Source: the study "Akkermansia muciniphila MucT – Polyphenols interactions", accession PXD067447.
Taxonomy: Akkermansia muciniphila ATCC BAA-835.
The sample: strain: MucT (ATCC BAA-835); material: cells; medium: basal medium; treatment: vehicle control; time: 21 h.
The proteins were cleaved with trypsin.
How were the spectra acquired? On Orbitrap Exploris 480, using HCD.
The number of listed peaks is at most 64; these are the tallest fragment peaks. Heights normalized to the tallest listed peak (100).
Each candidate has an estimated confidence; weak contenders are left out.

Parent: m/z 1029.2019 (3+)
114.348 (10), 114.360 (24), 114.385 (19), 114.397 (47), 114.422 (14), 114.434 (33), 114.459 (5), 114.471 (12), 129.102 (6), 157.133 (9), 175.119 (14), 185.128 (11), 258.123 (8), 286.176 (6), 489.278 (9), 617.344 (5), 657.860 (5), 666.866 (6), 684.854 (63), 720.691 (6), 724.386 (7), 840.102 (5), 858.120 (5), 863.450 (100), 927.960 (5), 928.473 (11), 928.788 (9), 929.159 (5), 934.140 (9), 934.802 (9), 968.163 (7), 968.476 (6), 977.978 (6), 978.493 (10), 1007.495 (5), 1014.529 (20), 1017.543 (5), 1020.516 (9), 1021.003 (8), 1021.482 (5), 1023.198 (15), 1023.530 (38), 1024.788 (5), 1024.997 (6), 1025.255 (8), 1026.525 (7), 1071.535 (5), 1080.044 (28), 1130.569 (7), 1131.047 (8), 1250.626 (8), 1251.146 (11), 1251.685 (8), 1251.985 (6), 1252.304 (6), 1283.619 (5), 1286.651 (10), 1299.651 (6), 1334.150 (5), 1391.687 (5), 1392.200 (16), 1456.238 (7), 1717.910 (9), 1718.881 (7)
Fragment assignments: 175.12 is y1+ +R, 489.28 is y4+ +TVN, 684.85 is y11++, 934.14 is y25+++, 185.13 is b2+ +AL, 286.18 is b3+ +T, 1456.24 is b27++, 1392.20 is y25-NH3++, 157.13 is a2+, 1023.20 is precursor-H2O+++, 1023.53 is precursor-NH3+++
Best match: ALTPDAPVLRGTAQNPDVYFQGRETVNR (60%)
Observed mass: 3084.584 Da